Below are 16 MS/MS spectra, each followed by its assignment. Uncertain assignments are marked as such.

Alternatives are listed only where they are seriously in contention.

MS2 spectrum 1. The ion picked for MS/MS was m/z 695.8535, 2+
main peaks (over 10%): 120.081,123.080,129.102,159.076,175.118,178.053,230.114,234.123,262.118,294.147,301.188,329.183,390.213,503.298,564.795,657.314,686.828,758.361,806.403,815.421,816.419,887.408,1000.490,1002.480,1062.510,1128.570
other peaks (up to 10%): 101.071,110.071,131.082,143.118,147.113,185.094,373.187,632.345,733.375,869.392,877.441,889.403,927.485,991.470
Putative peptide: NFKIETPPC[Carbamidomethyl]QR selected as M+1 [high]
Peaks accounted for: 175.12 is y1 +R, 657.31 is y5, 758.36 is y6 +T, 887.41 is y7 +E, 1000.49 is y8 +I, 1128.57 is y9 +K, 564.80 is y9^2+, 262.12 is b2 +NF, 390.21 is b3 +K, 503.30 is b4 +I, 632.35 is b5 +E, 927.49 is b8 +TPP, 869.39 is y7-18, 373.19 is b3-17, 234.12 is a2, 686.83 is p-17^2+, 101.07 is imm. Q, 120.08 is imm. F

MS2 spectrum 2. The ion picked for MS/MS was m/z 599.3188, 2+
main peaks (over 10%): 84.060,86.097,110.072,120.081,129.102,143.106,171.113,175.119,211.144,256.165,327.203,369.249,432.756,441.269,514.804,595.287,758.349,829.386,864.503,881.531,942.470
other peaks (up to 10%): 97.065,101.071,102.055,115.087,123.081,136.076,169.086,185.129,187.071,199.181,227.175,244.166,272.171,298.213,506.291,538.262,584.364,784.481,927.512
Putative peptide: AAILAYGTM[Dioxidation]VR [fairly high]
Peaks accounted for: 175.12 is y1 +R, 538.26 is y4 +TM[Dioxidation]V, 595.29 is y5 +G, 758.35 is y6 +Y, 829.39 is y7 +A, 942.47 is y8 +L, 256.17 is b3 +AAI, 369.25 is b4 +L, 115.09 is a2, 185.13 is internal AI, 199.18 is internal IL-28, 227.18 is internal IL, 298.21 is internal AIL, 86.10 is imm. L/I, 136.08 is imm. Y

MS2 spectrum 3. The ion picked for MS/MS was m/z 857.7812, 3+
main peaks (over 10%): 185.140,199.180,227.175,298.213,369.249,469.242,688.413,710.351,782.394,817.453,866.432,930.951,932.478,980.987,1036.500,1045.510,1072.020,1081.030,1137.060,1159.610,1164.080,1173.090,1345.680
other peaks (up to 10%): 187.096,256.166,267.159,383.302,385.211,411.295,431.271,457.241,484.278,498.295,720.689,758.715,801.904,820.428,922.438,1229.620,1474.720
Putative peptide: IIALAEVEEKEGENLDESAVQKR selected as M+1 [high]
Peaks accounted for: 431.27 is y3 +QKR, 688.41 is y6 +SAV, 817.45 is y7 +E, 932.48 is y8 +D, 1159.61 is y10 +NL, 1345.68 is y12 +GE, 1474.72 is y13 +E, 801.90 is y14^2+ +K, 866.43 is y15^2+ +E, 930.95 is y16^2+ +E, 1137.06 is y20^2+, 227.18 is b2 +II, 298.21 is b3 +A, 411.30 is b4 +L, 922.44 is y16-17^2+, 1036.50 is y18-17^2+, 1072.02 is y19-17^2+, 1164.08 is y21-17^2+, 199.18 is a2, 383.30 is a4, 256.17 is internal ALA, 369.25 is internal IALA, 385.21 is internal ALAE

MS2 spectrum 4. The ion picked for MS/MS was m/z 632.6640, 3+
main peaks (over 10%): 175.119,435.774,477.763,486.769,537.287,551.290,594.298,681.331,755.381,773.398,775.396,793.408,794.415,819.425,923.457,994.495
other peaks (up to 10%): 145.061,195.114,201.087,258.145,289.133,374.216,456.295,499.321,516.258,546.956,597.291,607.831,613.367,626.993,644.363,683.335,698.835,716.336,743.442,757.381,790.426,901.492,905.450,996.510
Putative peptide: SGIKLNC[Carbamidomethyl]KAEISGYAQR selected as M+1 [high]
Peaks accounted for: 175.12 is y1 +R, 374.22 is y3 +AQ, 594.30 is y5 +GY, 681.33 is y6 +S, 794.42 is y7 +I, 923.46 is y8 +E, 994.50 is y9 +A, 698.84 is y12^2+ +NC[Carbamidomethyl]K, 755.38 is y13^2+ +L, 819.43 is y14^2+ +K, 145.06 is b2 +SG, 258.15 is b3 +I, 499.32 is b5 +KL, 613.37 is b6 +N, 773.40 is b7 +C[Carbamidomethyl], 901.49 is b8 +K, 486.77 is b9^2+ +A, 551.29 is b10^2+ +E, 607.83 is b11^2+ +I, 905.45 is y8-18, 477.76 is b9-18^2+, 201.09 is internal AE, 289.13 is internal C[Carbamidomethyl]K, 516.26 is internal KLNC[Carbamidomethyl]

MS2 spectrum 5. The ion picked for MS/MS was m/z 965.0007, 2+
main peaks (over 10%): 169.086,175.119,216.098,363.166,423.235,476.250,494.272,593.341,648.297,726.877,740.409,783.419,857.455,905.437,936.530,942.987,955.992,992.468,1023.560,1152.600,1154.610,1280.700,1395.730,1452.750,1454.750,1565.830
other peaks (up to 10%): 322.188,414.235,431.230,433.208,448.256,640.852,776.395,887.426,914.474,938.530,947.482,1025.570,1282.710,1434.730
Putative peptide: TNFLGDKESPVFVATFR selected as M+1 [high]
Peaks accounted for: 175.12 is y1 +R, 322.19 is y2 +F, 423.24 is y3 +T, 494.27 is y4 +A, 593.34 is y5 +V, 740.41 is y6 +F, 936.53 is y8 +PV, 1023.56 is y9 +S, 1152.60 is y10 +E, 1280.70 is y11 +K, 640.85 is y11^2+, 1395.73 is y12 +D, 1452.75 is y13 +G, 726.88 is y13^2+, 1565.83 is y14 +L, 783.42 is y14^2+, 216.10 is b2 +TN, 363.17 is b3 +F, 476.25 is b4 +L, 648.30 is b6 +GD, 776.40 is b7 +K, 905.44 is b8 +E, 992.47 is b9 +S, 1434.73 is b13, 887.43 is b8-18, 448.26 is a4, 955.99 is p-17^2+, 414.24 is internal LGDK, 431.23 is internal SPVF, 433.21 is internal FLGD

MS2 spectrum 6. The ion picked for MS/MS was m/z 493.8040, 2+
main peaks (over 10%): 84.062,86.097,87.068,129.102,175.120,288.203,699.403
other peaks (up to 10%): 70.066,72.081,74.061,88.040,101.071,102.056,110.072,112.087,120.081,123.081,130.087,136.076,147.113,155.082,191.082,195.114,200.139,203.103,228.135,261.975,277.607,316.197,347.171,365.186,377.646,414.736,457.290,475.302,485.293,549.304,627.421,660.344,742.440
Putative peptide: not identified

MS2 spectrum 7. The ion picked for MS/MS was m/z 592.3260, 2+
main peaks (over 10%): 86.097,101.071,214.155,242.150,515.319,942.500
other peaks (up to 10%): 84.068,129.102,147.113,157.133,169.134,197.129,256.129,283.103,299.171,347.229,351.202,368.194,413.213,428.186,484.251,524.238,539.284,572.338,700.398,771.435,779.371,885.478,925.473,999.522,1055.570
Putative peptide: [Carbamidomethyl]-AIGNAGQPASIK [low]
Peaks accounted for: 147.11 is y1 +K, 347.23 is y3 +SI, 515.32 is y5 +PA, 700.40 is y7 +GQ, 771.44 is y8 +A, 885.48 is y9 +N, 942.50 is y10 +G, 242.15 is b2 +[Carbamidomethyl]-AI, 299.17 is b3 +G, 413.21 is b4 +N, 484.25 is b5 +A, 129.10 is y1-18, 925.47 is y10-17, 101.07 is a1, 214.16 is a2, 256.13 is internal PAS, 86.10 is imm. L/I

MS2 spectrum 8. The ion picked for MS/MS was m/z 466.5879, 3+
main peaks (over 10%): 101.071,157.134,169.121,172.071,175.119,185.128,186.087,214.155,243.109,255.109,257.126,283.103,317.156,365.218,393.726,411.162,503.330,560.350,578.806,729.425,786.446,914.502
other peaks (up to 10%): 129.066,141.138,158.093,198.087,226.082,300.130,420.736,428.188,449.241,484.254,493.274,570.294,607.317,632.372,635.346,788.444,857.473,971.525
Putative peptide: [Carbamidomethyl]-ALGNAGQPESIKR [low]
Peaks accounted for: 175.12 is y1 +R, 503.33 is y4 +SIK, 632.37 is y5 +E, 729.43 is y6 +P, 365.22 is y6^2+, 914.50 is y8 +GQ, 493.27 is y9^2+ +A, 578.81 is y11^2+ +GN, 635.35 is y12^2+ +L, 129.07 is b1 +[Carbamidomethyl]-A, 484.25 is b5, 158.09 is y1-17, 420.74 is y7-17^2+, 449.24 is y8-17^2+, 570.29 is y11-17^2+, 101.07 is a1, 214.16 is a2, 172.07 is internal GN, 186.09 is internal NA, 243.11 is internal GNA, 257.13 is internal AGQ, 300.13 is internal GNAG

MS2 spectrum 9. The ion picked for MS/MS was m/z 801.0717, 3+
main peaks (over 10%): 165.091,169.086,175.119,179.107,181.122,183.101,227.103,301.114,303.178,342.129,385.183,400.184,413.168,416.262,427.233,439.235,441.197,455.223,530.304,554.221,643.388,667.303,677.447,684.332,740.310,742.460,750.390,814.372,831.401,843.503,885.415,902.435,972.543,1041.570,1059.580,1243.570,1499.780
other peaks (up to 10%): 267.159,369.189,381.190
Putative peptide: N[Deamidated]GQVGNIFAPEDVSETVLNIQR [fairly high]; or NGQ[Deamidated]VGNIFAPEDVSETVLNIQR [very low]
Peaks accounted for for the first candidate: 175.12 is y1 +R, 303.18 is y2 +Q, 416.26 is y3 +I, 530.30 is y4 +N, 643.39 is y5 +L, 742.46 is y6 +V, 843.50 is y7 +T, 972.54 is y8 +E, 1059.58 is y9 +S, 1499.78 is y13, 750.39 is y13^2+, 301.11 is b3 +N[Deamidated]GQ, 400.18 is b4 +V, 684.33 is b7 +GNI, 831.40 is b8 +F, 902.44 is b9 +A, 1243.57 is b12 +PED, 1041.57 is y9-18, 554.22 is b6-17, 667.30 is b7-17, 814.37 is b8-17, 885.42 is b9-17, 227.10 is internal PE, 342.13 is internal PED, 413.17 is internal APED, 441.20 is internal PEDV

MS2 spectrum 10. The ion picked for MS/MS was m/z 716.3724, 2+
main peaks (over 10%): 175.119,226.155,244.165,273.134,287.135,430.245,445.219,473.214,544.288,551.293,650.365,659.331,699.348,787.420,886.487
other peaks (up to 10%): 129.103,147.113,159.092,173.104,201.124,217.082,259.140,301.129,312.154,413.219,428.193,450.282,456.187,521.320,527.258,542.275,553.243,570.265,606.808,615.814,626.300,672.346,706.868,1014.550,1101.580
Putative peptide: LSESQVHEAFKR selected as M+1 [high]
Peaks accounted for: 175.12 is y1 +R, 450.28 is y3 +FK, 521.32 is y4 +A, 650.37 is y5 +E, 787.42 is y6 +H, 886.49 is y7 +V, 1014.55 is y8 +Q, 1101.58 is y9 +S, 551.29 is y9^2+, 615.81 is y10^2+ +E, 659.33 is y11^2+ +S, 201.12 is b2 +LS, 606.81 is y10-18^2+, 312.15 is b3-18, 706.87 is p-18^2+

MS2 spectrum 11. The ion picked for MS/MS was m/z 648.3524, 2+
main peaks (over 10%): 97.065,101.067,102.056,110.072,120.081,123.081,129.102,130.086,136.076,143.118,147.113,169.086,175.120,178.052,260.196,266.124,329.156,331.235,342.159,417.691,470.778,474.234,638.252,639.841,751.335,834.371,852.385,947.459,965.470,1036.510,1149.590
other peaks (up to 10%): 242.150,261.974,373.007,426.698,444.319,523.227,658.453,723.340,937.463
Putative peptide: AH[Carbamidomethyl]QEDITLALK [low]; or [Carbamidomethyl]-AHQEDITLALK [very low]
Peaks accounted for for the first candidate: 147.11 is y1 +K, 260.20 is y2 +L, 331.24 is y3 +A, 444.32 is y4 +L, 658.45 is y6 +IT, 266.12 is b2 +AH[Carbamidomethyl], 523.23 is b4 +QE, 638.25 is b5 +D, 751.34 is b6 +I, 852.39 is b7 +T, 426.70 is b7^2+, 965.47 is b8 +L, 1036.51 is b9 +A, 1149.59 is b10 +L, 129.10 is y1-18, 130.09 is y1-17, 834.37 is b7-18, 417.69 is b7-18^2+, 947.46 is b8-18, 474.23 is b8-18^2+, 723.34 is a6, 639.84 is p-17^2+, 102.06 is imm. E, 110.07 is imm. H

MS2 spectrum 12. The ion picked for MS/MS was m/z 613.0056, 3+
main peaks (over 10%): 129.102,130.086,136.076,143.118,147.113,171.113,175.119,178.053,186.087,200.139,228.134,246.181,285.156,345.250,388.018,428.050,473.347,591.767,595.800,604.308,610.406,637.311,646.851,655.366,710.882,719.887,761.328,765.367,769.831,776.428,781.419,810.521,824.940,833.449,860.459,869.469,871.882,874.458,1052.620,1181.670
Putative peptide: VANLEQENQSLHKVVK selected as M+1 [high]
Peaks accounted for: 147.11 is y1 +K, 246.18 is y2 +V, 345.25 is y3 +V, 473.35 is y4 +K, 610.41 is y5 +H, 810.52 is y7 +SL, 1052.62 is y9 +NQ, 1181.67 is y10 +E, 655.37 is y11^2+ +Q, 719.89 is y12^2+ +E, 776.43 is y13^2+ +L, 833.45 is y14^2+ +N, 171.11 is b2 +VA, 285.16 is b3 +N, 129.10 is y1-18, 130.09 is y1-17, 646.85 is y11-17^2+, 710.88 is y12-18^2+, 824.94 is y14-17^2+, 860.46 is y15-17^2+, 143.12 is a2, 186.09 is internal AN, 200.14 is internal NL-28, 228.13 is internal NL

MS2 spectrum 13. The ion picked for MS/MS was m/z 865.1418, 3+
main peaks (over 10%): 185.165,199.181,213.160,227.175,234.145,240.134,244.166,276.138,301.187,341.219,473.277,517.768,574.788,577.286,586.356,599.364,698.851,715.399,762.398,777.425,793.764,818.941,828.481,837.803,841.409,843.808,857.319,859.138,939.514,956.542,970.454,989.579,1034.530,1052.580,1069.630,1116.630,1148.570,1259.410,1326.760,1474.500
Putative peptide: LTM[Oxidation]KPAHTEGAIEKLQLEITAGPK selected as M+1 [medium]
Peaks accounted for: 244.17 is y2 +PK, 301.19 is y3 +G, 473.28 is y5 +TA, 586.36 is y6 +I, 715.40 is y7 +E, 828.48 is y8 +L, 956.54 is y9 +Q, 1069.63 is y10 +L, 599.36 is y11^2+ +K, 1326.76 is y12 +E, 577.29 is b11^2+, 762.40 is b14^2+ +IEK, 818.94 is b15^2+ +L, 939.51 is b17^2+ +QL, 859.14 is p-17^3+, 276.14 is internal M[Oxidation]K

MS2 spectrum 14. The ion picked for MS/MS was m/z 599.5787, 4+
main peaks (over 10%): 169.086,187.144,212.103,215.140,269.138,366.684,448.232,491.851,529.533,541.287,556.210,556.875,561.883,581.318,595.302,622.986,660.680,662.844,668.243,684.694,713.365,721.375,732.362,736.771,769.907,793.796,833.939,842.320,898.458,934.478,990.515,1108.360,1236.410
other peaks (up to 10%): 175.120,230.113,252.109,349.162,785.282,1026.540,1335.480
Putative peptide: LTQALAEQLTKPARFEYSNGR selected as M+2 [fairly high]
Peaks accounted for: 175.12 is y1 +R, 662.84 is y11^2+, 713.37 is y12^2+ +T, 769.91 is y13^2+ +L, 833.94 is y14^2+ +Q, 898.46 is y15^2+ +E, 622.99 is y16^3+ +A, 990.52 is y17^2+ +L, 660.68 is y17^3+, 215.14 is b2 +LT, 721.38 is b19^3+, 581.32 is b6-17, 187.14 is a2

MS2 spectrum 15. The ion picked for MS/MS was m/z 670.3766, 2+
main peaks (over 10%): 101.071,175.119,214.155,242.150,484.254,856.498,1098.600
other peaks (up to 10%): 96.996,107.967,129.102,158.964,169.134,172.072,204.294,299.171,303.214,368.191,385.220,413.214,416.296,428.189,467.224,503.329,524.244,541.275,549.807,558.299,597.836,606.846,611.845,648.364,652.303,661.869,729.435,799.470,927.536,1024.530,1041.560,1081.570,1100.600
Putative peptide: [Carbamidomethyl]-AIGNAGQPASIKR [low]
Peaks accounted for: 175.12 is y1 +R, 303.21 is y2 +K, 416.30 is y3 +I, 503.33 is y4 +S, 799.47 is y7 +QPA, 856.50 is y8 +G, 927.54 is y9 +A, 1098.60 is y11 +GN, 549.81 is y11^2+, 242.15 is b2 +[Carbamidomethyl]-AI, 299.17 is b3 +G, 413.21 is b4 +N, 484.25 is b5 +A, 541.28 is b6 +G, 1081.57 is y11-17, 597.84 is y12-17^2+, 467.22 is b5-17, 524.24 is b6-17, 652.30 is b7-17, 101.07 is a1, 214.16 is a2, 385.22 is a4, 172.07 is internal GN

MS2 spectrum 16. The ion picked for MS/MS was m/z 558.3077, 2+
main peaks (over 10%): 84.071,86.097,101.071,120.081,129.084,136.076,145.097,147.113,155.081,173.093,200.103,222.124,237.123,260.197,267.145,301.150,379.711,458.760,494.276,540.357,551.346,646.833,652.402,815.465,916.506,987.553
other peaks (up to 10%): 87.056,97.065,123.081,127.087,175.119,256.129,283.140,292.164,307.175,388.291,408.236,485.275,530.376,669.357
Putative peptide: GAATYTYKLK [high]
Peaks accounted for: 147.11 is y1 +K, 260.20 is y2 +L, 388.29 is y3 +K, 652.40 is y5 +TY, 815.47 is y6 +Y, 408.24 is y6^2+, 916.51 is y7 +T, 458.76 is y7^2+, 987.55 is y8 +A, 494.28 is y8^2+, 200.10 is b3 +GAA, 301.15 is b4 +T, 485.28 is y8-18^2+, 283.14 is b4-18, 101.07 is a2, 145.10 is internal AT-28, 155.08 is internal AT-18, 173.09 is internal AT, 292.16 is internal YK, 86.10 is imm. L/I, 136.08 is imm. Y

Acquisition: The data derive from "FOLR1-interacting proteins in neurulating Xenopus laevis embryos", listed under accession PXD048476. Organism of origin: Xenopus laevis. The study asks how folate receptor 1 (FOLR1) acts during neural tube formation beyond its role in folate transport. FOLR1 was immunoprecipitated from lysates of neurulating Xenopus laevis embryos, and the co-precipitated proteins were identified by LC-MS/MS. Control immunoprecipitations used anti-GFP antibody or normal rabbit IgG. Proteins were subjected to digestion with trypsin. The spectra were recorded on Q Exactive.